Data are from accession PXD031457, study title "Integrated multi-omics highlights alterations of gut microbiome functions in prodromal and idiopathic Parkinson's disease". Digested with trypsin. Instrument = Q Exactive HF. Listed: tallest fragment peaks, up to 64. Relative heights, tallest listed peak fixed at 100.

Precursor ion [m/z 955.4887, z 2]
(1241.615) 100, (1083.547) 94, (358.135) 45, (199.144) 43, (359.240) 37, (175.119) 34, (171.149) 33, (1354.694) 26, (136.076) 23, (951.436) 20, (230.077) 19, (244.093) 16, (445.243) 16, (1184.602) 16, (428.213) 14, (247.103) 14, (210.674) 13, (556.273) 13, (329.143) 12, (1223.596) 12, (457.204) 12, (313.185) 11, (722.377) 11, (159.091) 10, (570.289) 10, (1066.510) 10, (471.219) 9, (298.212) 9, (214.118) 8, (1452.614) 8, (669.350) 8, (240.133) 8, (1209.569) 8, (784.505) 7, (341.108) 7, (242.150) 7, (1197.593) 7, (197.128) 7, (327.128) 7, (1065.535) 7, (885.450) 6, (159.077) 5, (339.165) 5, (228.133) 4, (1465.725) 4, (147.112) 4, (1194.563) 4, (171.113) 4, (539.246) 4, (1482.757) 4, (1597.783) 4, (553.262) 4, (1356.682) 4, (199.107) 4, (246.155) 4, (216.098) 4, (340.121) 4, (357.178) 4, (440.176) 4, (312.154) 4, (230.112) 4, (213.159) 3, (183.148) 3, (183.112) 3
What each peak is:
- Imm-Y, 136.076
- internal-GT, 159.077
- internal-IG, 171.113
- a2, 171.149
- y1, 175.119
- internal-TP, 199.107
- b2, 199.144
- internal-VN, 214.118
- internal-DQ-28, 216.098
- internal-ND, 230.077
- internal-QI, 242.150
- internal-DQ, 244.093
- y2, 246.155
- b3, 313.185
- internal-VND, 329.143
- internal-DQI, 357.178
- internal-NDQ, 358.135
- y3, 359.240
- b4, 428.213
- internal-VNDQ, 457.204
- internal-NDQI, 471.219
- b5-17, 539.246
- b5, 556.273
- b6, 669.350
- y6, 722.377
- y7, 885.450
- y9-18, 1065.535
- y9-17, 1066.510
- y9, 1083.547
- y10, 1184.602
- y11-18, 1223.596
- y11, 1241.615
- y12, 1354.694
- y13-17, 1465.725
- y13, 1482.757
- y14, 1597.783
Proposed peptide: VVNDQIGTPTYTFDLAR (confidence 99%)
Formula: C85H132N22O28
Calculated mass: 1908.9581 Da
Error: +2.5 ppm
Intensity explained: 77%